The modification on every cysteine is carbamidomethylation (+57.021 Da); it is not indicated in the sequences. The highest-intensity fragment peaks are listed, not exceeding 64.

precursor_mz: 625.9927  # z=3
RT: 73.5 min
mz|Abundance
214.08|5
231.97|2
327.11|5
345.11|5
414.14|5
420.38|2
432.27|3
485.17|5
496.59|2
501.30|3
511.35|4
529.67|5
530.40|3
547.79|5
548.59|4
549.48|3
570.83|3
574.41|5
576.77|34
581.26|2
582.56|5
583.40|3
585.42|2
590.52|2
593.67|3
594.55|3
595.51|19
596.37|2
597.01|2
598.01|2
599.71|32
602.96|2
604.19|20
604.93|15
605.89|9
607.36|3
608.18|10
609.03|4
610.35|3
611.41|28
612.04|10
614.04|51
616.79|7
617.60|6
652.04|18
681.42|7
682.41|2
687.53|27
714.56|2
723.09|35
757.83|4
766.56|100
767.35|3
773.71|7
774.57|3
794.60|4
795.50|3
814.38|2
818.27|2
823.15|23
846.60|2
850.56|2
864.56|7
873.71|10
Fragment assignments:
766.56,y14^2
723.09,y13^2
687.53,y12^2 or b7
823.15,y15^2
595.51,y10^2
652.04,y11^2
873.71,y16^2
345.11,b3
214.08,b2-H2O
574.41,b6
432.27,b4
501.30,y8^2
231.97,b2
Interpretation: [+43.0058]-STLSAAIMGHPKYEVTK
Confidence: 90%
Chemical formula: C82H134N22O26S
Monoisotopic mass: 1874.9560 Da
Bonds covered: 7 of 16
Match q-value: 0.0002
Species: Bacillus subtilis

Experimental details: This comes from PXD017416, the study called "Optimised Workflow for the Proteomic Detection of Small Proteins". Organism: Bacillus subtilis subsp. subtilis str. 168. Cells sonicated; optional small-protein enrichment on 8.5 nm pore styrene-divinylbenzene resin; TCEP/iodoacetamide; digestion with trypsin, Lys-C or Arg-C (RapiGest in main experiment); C18 tips; nanoLC C18 20 cm; top20 CID on Orbitrap Elite or top10 HCD on Q Exactive. Experimental condition: strain: 168 trp+; material: cells; extract: Lys-C digest; method: LTQ Orbitrap Elite, CID. Enzymatic digestion was performed using trypsin. Fragmentation | CID. Fragment m/z values are accurate only to about 0.5.